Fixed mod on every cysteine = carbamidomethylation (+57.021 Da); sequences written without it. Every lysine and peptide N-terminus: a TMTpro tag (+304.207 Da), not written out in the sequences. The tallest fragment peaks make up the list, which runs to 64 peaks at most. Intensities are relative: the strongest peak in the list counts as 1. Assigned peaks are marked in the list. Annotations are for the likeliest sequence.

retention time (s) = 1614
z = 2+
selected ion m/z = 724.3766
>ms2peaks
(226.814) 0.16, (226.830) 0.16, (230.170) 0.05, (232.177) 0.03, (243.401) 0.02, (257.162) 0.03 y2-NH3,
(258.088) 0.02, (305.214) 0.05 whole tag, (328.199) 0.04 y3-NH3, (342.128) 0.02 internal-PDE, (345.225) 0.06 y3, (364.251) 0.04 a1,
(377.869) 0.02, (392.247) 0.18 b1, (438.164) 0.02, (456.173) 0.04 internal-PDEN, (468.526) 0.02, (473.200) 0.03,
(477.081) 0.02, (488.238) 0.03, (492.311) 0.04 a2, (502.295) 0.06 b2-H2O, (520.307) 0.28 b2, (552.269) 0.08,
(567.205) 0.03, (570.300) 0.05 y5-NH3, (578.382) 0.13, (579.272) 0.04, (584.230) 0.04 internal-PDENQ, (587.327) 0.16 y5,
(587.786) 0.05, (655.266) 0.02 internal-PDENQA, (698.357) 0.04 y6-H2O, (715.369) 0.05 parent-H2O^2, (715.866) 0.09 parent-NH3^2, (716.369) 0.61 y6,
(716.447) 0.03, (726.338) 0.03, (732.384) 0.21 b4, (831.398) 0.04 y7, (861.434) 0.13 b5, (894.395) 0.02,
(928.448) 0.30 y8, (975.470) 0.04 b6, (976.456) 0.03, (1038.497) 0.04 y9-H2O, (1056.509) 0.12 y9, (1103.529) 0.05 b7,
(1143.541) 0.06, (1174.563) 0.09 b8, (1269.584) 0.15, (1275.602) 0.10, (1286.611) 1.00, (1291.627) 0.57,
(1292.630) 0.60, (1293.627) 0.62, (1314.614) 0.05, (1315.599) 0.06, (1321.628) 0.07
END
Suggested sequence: SQPDENQAVR
Chance of being right: 99%
Runners-up: none found
Chemical formula: C53[13C]7H99N17[15N]2O22; Calculated monoisotopic mass: 1446.7388 Da; Cleavages seen: 8 of 9; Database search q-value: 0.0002; Stretches of unproven order: V9-R10

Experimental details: Sample origin: Bdellovibrio bacteriovorus HD100. Sample conditions: strain: HD100 and K-12 MG1655; material: cell pellet; genotype: wild type; medium: Ca/HEPES buffer. Proteolysis: trypsin. MS instrument: Orbitrap Fusion Lumos.